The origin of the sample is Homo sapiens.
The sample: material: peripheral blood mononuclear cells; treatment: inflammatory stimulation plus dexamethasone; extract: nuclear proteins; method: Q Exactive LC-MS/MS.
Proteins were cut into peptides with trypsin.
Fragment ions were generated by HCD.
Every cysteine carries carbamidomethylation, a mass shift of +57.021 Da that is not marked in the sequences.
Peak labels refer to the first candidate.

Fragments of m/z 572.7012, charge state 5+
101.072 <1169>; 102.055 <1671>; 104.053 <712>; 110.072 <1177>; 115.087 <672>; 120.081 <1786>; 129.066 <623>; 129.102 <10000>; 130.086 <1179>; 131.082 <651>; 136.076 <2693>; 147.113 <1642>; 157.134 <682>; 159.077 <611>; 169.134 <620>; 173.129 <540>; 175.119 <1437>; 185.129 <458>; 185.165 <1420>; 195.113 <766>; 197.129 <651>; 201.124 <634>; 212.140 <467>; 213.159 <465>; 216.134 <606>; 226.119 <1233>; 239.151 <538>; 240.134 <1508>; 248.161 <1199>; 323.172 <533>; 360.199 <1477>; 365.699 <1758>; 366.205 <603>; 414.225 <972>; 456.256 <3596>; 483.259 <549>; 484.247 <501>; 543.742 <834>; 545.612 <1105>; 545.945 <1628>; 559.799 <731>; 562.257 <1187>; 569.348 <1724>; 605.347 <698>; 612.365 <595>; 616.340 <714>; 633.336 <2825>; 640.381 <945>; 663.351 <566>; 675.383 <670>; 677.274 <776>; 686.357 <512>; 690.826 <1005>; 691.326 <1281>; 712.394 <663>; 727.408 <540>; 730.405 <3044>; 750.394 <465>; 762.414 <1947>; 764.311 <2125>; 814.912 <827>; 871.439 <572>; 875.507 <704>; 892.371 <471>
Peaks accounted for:
y1+ +K	147.113
y2+ +T	248.161
y6+	730.405
y9++ +MEK	559.799
y10++ +L	616.340
b4+	456.256
b5+ +I	569.348
b6+ +A	640.381
b7+ +S	727.408
b13++	750.394
b14++ +E	814.912
b15++ +L	871.439
y1-H2O+	129.102
y1-NH3+	130.086
y6-H2O+	712.394
b2-NH3+	239.151
b2-NH3++	120.081
EKPQ internal	483.259
imm. Q	101.072
imm. E	102.055
imm. M	104.053
Best hit: VRAEIASKEKEEEELMEKPQKETK
ID confidence: 0.90
Precursor error: +0.0 ppm; Matched intensity: 45%; Backbone bonds with an ion: 10 of 23; Species: Homo sapiens